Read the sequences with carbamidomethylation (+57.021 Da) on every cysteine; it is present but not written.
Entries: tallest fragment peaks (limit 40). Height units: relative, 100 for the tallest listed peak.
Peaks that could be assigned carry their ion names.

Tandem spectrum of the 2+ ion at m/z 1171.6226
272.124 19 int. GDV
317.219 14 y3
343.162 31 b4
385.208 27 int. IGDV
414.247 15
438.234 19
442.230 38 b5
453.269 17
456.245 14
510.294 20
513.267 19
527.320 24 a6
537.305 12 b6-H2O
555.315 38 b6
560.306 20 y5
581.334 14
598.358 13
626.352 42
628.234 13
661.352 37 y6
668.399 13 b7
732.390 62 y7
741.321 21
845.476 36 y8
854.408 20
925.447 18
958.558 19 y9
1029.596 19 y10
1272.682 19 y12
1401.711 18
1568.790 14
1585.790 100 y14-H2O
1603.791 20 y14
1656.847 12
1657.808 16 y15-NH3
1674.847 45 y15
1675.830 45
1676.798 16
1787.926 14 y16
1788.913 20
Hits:
1. GIGDVLIAW[Oxidation]ENEALLATNELGK (confidence 0.75)

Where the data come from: Enzymatic digestion was performed using trypsin. Instrument: Orbitrap Exploris 240; fragmentation: HCD.